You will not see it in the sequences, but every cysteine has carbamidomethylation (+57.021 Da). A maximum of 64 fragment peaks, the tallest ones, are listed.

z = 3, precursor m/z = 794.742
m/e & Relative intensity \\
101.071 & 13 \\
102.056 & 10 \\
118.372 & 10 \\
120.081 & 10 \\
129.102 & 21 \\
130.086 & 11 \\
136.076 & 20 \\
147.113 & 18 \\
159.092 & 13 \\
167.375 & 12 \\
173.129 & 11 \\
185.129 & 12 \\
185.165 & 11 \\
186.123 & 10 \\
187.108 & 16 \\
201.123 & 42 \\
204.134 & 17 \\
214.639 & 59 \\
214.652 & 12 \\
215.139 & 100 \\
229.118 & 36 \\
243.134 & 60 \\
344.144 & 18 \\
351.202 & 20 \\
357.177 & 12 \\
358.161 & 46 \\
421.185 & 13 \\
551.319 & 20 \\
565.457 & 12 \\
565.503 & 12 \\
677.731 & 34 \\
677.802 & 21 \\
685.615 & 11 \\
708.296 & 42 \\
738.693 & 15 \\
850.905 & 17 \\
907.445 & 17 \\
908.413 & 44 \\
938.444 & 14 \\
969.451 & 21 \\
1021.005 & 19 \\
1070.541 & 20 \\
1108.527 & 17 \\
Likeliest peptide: ELVNLINNHQVTVISGETGCGK
How sure: probable
Competing matches: none close
Share of listed intensity explained: 56%
Protein match: ATP-dependent DNA/RNA helicase DHX36 (Dhx36, Q8VHK9)
Position in protein: 208-229
Taxon: Mus musculus
Neutral mass: 2381.204 Da
What each peak is: 101.071: Imm-Q; 102.056: a1; 129.102: y1-H2O; 130.086: y1-NH3; 147.113: y1; 173.129: VT-CO internal; 186.123: y2-H2O; 187.108: y2-NH3; 201.123: VT internal; 204.134: y2; 215.139: a2; 243.134: b2; 421.185: y4; 551.319: b5-H2O; 708.296: y7; 850.905: y16^2; 907.445: y17^2; 908.413: y9; 1021.005: y19^2; 1070.541: y20^2; 1108.527: y11

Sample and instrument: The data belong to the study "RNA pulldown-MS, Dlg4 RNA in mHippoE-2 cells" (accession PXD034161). organism=Mus musculus. Experimental condition: strain: mHippoE-2; material: hippocampal cell line lysate; extract: RNA pulldown, streptavidin-agarose, biotin elution. Digested with trypsin. Analysis was carried out on Q Exactive HF.